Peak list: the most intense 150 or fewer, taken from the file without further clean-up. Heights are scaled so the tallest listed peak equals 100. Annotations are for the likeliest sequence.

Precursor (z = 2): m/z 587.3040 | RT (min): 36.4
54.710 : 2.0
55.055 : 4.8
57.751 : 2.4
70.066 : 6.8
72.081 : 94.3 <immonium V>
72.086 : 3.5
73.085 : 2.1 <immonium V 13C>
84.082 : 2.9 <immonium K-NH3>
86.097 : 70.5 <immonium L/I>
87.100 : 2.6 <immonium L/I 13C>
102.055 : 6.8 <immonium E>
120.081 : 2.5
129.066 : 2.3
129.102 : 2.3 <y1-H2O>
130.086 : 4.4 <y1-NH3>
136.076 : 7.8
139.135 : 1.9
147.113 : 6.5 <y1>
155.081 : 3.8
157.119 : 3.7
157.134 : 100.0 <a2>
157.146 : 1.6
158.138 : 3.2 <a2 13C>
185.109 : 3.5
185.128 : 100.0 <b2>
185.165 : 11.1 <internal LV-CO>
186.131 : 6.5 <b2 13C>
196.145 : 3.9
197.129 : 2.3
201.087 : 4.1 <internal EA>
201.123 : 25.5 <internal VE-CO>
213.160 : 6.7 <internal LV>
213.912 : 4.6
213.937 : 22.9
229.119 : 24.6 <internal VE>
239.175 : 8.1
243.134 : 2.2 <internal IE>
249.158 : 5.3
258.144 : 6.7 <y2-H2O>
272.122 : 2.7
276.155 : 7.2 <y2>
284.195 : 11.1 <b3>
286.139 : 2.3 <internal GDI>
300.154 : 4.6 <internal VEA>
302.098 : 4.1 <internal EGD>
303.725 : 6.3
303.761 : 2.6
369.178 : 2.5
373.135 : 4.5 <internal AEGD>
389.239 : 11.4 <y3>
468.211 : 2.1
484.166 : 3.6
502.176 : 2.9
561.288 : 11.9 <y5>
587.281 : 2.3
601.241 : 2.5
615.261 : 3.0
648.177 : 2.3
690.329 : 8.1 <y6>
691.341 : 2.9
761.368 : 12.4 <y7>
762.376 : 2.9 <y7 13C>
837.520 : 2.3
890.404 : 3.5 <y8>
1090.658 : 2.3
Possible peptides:
1) ALVEAEGDIEK - 0.99
PTMs: none; Molecular formula: C50H84N12O20; Error: +0.8 ppm; Explained intensity: 81%; Cleavages seen: 8 of 10; From protein: Elongation factor Ts (tsf, A0A3F3GZQ5); Location: 25-35; Neutral mass: 1172.593 Da

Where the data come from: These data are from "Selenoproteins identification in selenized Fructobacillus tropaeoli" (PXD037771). organism=Fructobacillus tropaeoli. The digesting enzyme was trypsin. For these measurements the instrument was Q Exactive HF and fragmentation was done by HCD.